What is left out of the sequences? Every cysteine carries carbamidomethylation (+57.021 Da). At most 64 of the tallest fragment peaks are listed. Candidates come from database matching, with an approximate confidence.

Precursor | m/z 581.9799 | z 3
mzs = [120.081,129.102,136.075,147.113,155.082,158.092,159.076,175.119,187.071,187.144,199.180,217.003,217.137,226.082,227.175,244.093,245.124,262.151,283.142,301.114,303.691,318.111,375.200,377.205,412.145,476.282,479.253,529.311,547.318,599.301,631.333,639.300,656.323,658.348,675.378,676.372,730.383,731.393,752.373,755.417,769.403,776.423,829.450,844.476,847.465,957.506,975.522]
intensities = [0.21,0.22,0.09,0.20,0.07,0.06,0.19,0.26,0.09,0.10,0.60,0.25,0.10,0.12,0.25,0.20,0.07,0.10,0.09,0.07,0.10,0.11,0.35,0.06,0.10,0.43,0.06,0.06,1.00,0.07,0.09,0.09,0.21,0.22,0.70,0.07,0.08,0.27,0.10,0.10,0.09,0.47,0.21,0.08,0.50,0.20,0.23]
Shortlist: {"LLENEGLQATQATISR": "confident, 99%"}
Modifications: none | Elemental formula: C73H126N22O27 | Calculated mass: 1742.9163 Da | Error: +0.9 ppm | Intensity explained: 70% | Backbone bonds with an ion: 11 of 15 | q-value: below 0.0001 | Residues whose order the peaks leave open: E3-E5, T13-I14
Interpreted peaks: y1-NH3 (158.092), int. EG-CO (159.076), y1 (175.119), int. EG (187.071), a2 (199.180), int. EN-H2O (226.082), b2 (227.175), int. EN (244.093), y2-NH3 (245.124), y2 (262.151), int. NEG (301.114), y4 (476.282), y9-H2O++ (479.253), y5-H2O (529.311), y5 (547.318), b5 (599.301), b6-NH3 (639.300), b6 (656.323), y6-NH3 (658.348), y6 (675.378), b7 (769.403), y7 (776.423), y8-H2O (829.450), y8 (847.465), y9-H2O (957.506), y9 (975.522)

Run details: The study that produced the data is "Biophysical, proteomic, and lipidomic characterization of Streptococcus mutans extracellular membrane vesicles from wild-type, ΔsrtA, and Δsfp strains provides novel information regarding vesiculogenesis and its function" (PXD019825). Taxon: Streptococcus mutans serotype C. Sample conditions: material: cytoplasmic membrane; medium: Terleckyj defined medium; genotype: sfp deletion. Cleavage enzyme: trypsin. Which instrument? Q Exactive HF.